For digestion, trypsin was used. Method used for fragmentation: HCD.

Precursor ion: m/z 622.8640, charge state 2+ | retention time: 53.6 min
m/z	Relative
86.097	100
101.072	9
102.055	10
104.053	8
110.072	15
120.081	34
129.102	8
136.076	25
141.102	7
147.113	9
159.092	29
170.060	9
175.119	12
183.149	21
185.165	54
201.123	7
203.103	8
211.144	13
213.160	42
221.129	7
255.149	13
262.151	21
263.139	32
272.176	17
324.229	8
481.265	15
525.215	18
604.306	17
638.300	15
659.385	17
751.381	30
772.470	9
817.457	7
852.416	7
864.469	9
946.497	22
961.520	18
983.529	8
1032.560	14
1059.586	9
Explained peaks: 147.113: y_1+; 525.215: y_4+; 638.300: y_5+; 751.381: y_6+; 864.469: y_7+; 961.520: y_8+; 481.265: y_8++; 1032.560: y_9+; 213.160: b_2+; 129.102: y_1-H2O+; 185.165: a_2+; 183.149: PI-CO internal; 211.144: PI internal; 324.229: PIL internal; 86.097: imm(L/I); 104.053: imm(M)
Proposed sequence: VIAPILIC(cam)SMK
Match probability: 0.90
Modified residues: carbamidomethylation on C8
Chemical formula: C56H101N13O14S2
Mass error: +8.2 ppm
Explained intensity: 52%
Backbone bonds with an ion: 7 of 10
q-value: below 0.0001
Residues whose order the peaks leave open: V1-I2, C8-M10
Apparently also in the isolation window: WLETRPVTPF (2+, m/z 623.34): 263.139: y_2+; 817.457: y_7+; 946.497: y_8+; 983.529: b_8+; 1059.586: y_9+